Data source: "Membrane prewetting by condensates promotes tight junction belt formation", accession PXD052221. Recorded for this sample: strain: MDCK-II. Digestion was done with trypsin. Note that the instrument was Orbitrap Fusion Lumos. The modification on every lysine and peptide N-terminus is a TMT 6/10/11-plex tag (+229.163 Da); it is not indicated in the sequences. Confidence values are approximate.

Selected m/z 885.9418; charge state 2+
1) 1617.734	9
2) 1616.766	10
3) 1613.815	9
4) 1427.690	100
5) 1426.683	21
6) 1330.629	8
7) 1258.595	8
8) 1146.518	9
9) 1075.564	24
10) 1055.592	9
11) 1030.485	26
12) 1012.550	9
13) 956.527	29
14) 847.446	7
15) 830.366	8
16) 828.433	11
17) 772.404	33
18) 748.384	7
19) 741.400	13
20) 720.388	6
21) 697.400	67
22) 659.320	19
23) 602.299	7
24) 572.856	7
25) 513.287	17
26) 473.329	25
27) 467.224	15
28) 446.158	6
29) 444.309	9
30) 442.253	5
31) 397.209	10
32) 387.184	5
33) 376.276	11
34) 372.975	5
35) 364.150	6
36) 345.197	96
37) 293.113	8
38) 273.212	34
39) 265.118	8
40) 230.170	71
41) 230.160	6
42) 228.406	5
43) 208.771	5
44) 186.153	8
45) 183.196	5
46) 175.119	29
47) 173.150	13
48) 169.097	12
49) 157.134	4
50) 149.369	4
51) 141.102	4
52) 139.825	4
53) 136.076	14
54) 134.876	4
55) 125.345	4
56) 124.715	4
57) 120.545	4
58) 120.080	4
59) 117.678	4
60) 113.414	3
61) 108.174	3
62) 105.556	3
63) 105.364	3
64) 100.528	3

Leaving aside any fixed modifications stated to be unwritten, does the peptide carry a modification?
No.

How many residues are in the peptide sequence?
Its length is 13 residues.

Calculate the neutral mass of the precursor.
The value is 1769.869 Da, the product of (m/z − 1.00728) and 2.

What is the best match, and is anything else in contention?
DPALDSLAYEYER, confident

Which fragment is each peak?
136.08 Y immonium, 175.12 y1, 230.17 intact tag, 345.20 b1, 364.15 internal AYE, 387.18 internal ALDS, 397.21 internal PALD, 442.25 b2, 467.22 y3, 513.29 b3, 741.40 b5, 828.43 b6, 830.37 y6, 1012.55 b8, 1030.49 y8, 1258.60 y10, 1426.68 y12

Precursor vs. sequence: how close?
Against the calculated m/z of 885.9410, the error is +0.9 ppm.

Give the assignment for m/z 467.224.
It is y3 at m/z 467.224: the last 3 residues (YER), charge 1+.

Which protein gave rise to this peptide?
Tumor necrosis factor receptor type 1-associated DEATH domain protein (TRADD, A0A8I3NEJ2), residues 274 to 286; number of other genes with the same peptide: 1.